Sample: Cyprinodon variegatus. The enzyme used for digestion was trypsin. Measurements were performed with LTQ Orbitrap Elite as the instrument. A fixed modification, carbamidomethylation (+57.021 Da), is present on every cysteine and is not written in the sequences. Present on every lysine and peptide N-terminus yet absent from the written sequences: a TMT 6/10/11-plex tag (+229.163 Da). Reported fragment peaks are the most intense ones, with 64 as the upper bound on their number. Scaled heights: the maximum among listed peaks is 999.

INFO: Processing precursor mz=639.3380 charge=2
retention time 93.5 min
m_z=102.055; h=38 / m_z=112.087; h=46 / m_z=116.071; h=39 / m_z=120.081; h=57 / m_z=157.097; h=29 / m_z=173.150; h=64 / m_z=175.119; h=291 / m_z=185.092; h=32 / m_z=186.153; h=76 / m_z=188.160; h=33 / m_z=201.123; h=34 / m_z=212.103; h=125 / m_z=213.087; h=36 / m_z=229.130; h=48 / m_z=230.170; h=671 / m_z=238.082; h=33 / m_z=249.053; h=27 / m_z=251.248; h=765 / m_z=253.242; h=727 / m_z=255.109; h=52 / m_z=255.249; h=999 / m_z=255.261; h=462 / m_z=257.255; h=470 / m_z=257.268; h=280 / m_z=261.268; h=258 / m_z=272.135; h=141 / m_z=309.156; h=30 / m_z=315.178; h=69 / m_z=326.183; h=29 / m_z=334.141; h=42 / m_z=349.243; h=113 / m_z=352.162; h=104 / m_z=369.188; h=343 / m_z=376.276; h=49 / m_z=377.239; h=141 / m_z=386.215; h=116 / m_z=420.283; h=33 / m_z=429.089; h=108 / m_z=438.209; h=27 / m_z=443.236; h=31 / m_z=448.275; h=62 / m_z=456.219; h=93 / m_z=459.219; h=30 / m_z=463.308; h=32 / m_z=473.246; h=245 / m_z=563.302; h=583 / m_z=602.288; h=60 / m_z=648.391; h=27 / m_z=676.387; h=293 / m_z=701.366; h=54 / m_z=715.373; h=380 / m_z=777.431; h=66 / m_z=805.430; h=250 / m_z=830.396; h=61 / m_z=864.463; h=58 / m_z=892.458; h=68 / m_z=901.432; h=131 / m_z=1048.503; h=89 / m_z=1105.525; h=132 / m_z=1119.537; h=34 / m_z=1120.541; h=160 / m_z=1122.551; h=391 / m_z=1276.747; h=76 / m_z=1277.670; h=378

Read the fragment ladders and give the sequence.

Converting the precursor at m/z 639.3380 (2+) to neutral mass gives 1276.661 Da.

y-ion series, C-terminus onward, starting at 19.018 (water plus a proton):
y1 175.119: +156.101 = R
y3 386.215: +211.096 = perhaps N + P (order unknown)
y4 473.246: +87.031 = S
y5 602.288: +129.042 = E
y6 715.373: +113.085 = L/I
y7 830.396: +115.023 = D
y8 901.432: +71.036 = A
Remaining mass between the last y ion and MH+: 376.24 = F with the terminal +229.16

b series read N-terminus first; origin at a proton (1.007):
b1 377.239: +376.232 = F with the terminal +229.16
b2 448.275: +71.036 = A
b3 563.302: +115.027 = D
b4 676.387: +113.085 = L/I
b5 805.430: +129.043 = E
b6 892.458: +87.028 = S
From the last b ion to the whole peptide (MH+ - H2O): 367.20 = an unresolved gap

Sequence with mass gaps: FADLES(211.096 Da)R. L is written for L/I.

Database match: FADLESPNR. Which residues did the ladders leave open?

- PN: calculated 211.096, observed 211.096
Its calculated mass is 1276.661 Da, and the precursor gives 1276.661.

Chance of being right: 0.99
Annotated peaks:
- 230.170: tag ion
- 563.302: b3
- 715.373: y6
- 1277.670: precursor
- 369.188: y3-NH3
- 676.387: b4
- 175.119: y1
- 805.430: b5
- 473.246: y4
- 272.135: y2-NH3
- 377.239: b1
- 901.432: y8
- 386.215: y3
- 349.243: a1
- 456.219: y4-NH3
- 892.458: b6
- 777.431: a5
- 448.275: b2
- 830.396: y7
- 602.288: y5
- 864.463: a6
- 120.081: immonium F
- 112.087: immonium R-NH3
- 102.055: immonium E
- 420.283: a2
- 648.391: a4